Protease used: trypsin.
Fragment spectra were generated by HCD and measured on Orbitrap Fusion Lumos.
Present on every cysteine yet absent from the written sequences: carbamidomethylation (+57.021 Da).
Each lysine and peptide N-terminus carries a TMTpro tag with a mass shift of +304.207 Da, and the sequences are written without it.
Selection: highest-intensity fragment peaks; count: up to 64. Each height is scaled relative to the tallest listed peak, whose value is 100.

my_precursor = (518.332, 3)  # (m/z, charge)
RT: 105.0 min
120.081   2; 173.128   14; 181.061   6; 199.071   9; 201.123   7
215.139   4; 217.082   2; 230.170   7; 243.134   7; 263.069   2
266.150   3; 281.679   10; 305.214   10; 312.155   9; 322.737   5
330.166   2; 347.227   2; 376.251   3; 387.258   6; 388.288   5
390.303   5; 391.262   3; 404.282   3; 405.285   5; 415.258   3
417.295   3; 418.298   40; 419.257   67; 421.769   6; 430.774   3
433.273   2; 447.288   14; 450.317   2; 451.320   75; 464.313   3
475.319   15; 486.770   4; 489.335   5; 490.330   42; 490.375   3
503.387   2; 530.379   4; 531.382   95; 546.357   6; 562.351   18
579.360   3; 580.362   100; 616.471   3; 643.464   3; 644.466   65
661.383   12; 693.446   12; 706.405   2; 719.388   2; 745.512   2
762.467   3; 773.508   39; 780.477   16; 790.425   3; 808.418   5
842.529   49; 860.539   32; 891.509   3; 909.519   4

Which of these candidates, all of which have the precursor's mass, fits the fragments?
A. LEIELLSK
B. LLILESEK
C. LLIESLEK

C: LLIESLEK.

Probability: 0.99
Peak assignments:
173.13 → internal SL-28
199.07 → internal ES-18
201.12 → internal SL
215.14 → internal IE-28
217.08 → internal ES
243.13 → internal IE
281.68 → y2-18^2+
305.21 → whole tag
312.16 → internal IES-18
330.17 → internal IES
347.23 → y3^2+
390.30 → a1
418.30 → b1
451.32 → y1
503.39 → a2
531.38 → b2
562.35 → y2-18
580.36 → y2
616.47 → a3
644.47 → b3
693.45 → y3
745.51 → a4
762.47 → y4-18
773.51 → b4
780.48 → y4
842.53 → b5-18
860.54 → b5
891.51 → y5-18
909.52 → y5